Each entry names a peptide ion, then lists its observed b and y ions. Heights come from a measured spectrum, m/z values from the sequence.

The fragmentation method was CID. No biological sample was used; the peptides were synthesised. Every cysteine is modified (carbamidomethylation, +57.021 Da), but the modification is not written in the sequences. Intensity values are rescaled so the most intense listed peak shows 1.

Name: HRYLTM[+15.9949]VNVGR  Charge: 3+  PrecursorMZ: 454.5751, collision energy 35
175.119(0.040) "y1"
223.130(0.010) "y4++"
229.119(0.030) "b3++"
232.140(0.150) "y2"
272.664(0.040) "y5++"
285.661(0.130) "b4++"
294.167(0.090) "b2"
331.209(0.250) "y3"
336.185(0.190) "b5++"
346.181(0.090) "y6++"
396.705(0.070) "y7++"
409.703(0.670) "b6++"
445.252(1.000) "y4"
459.237(0.050) "b7++"
516.258(0.290) "b8++"
534.779(0.030) "y9++"
544.320(0.650) "y5"
565.792(0.060) "b9++"
570.315(0.140) "b4"
594.303(0.060) "b10++"
612.830(0.220) "y10++"
671.362(0.100) "b5"
691.356(0.120) "y6"
792.403(0.050) "y7"
818.398(0.080) "b6"
917.466(0.020) "b7"

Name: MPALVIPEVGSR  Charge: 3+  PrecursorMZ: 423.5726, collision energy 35
175.119(0.030) "y1"
209.624(0.050) "y4++"
229.101(0.020) "b2"
300.138(0.050) "b3"
319.172(0.170) "y3"
322.672(1.000) "y6++"
379.214(0.090) "y7++"
418.241(0.120) "y4"
512.290(0.130) "b5"
520.809(0.100) "y10++"
547.283(0.040) "y5"
569.335(0.020) "y11++"
625.374(0.530) "b6"
644.336(0.080) "y6"
851.470(0.100) "b8"

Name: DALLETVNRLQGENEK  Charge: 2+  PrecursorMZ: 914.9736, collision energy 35
300.155(0.070) "b3"
390.198(0.160) "y3"
413.239(0.060) "b4"
519.241(0.040) "y4"
542.282(0.050) "b5"
576.262(0.450) "y5"
627.346(0.020) "b11++"
643.330(0.030) "b6"
644.336(0.170) "y11++"
704.321(0.090) "y6"
708.857(0.140) "y12++"
742.398(0.020) "b7"
765.400(0.260) "y13++"
817.405(0.160) "y7"
821.942(0.180) "y14++"
841.921(0.070) "b15++"
857.460(1.000) "y15++"
973.506(0.110) "y8"
1012.542(0.230) "b9"
1087.549(0.270) "y9"
1125.626(0.360) "b10"
1186.617(0.140) "y10"
1253.685(0.880) "b11"
1287.665(0.220) "y11"
1310.706(0.120) "b12"
1416.708(0.210) "y12"
1439.749(0.280) "b13"
1529.792(0.050) "y13"
1553.792(0.100) "b14"
1682.834(0.140) "b15"

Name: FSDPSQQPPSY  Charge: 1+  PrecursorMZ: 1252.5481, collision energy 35
366.166(0.040) "y3"
463.219(0.840) "y4"
591.277(0.070) "y5"
662.278(0.030) "b6"
719.336(0.020) "y6"
790.337(1.000) "b7"
887.389(0.110) "b8"
903.421(0.290) "y8"
1018.448(0.060) "y9"
1071.474(0.140) "b10"

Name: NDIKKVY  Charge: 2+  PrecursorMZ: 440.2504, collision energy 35
182.081(0.790) "y1"
230.077(0.490) "b2"
269.173(0.020) "y4++"
281.150(0.210) "y2"
300.179(0.050) "b5++"
325.715(1.000) "y5++"
343.161(0.450) "b3"
349.713(0.740) "b6++"
383.229(0.410) "y6++"
409.245(0.520) "y3"
471.256(0.030) "b4"
537.340(0.780) "y4"
599.351(0.270) "b5"
650.424(0.770) "y5"
698.420(0.710) "b6"
765.451(0.060) "y6"

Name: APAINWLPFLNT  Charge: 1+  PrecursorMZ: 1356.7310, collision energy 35
467.261(0.053) "b5"
494.261(0.040) "y4"
591.314(0.613) "y5"
653.341(0.173) "b6"
704.398(0.320) "y6"
766.425(1.000) "b7"
863.477(0.067) "b8"
890.477(0.093) "y7"
1004.520(0.053) "y8"
1010.546(0.173) "b9"
1117.604(0.040) "y9"
1123.630(0.507) "b10"
1237.673(0.373) "b11"
1285.694(0.027) "y11"

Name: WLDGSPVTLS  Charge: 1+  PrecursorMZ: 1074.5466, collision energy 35
415.198(0.020) "b3"
516.303(0.460) "y5"
559.251(0.040) "b5"
603.335(0.020) "y6"
656.304(0.020) "b6"
660.356(0.040) "y7"
755.372(0.310) "b7"
775.383(0.070) "y8"
856.420(0.240) "b8"
888.467(0.030) "y9"
969.504(1.000) "b9"

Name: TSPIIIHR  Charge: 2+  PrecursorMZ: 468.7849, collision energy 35
175.119(0.030) "y1"
189.087(0.020) "b2"
312.178(0.020) "y2"
374.745(1.000) "y6++"
399.224(0.020) "b4"
418.261(0.040) "y7++"
425.262(0.070) "y3"
512.308(0.010) "b5"
538.346(0.110) "y4"
651.430(0.020) "y5"
748.483(0.080) "y6"
762.451(0.010) "b7"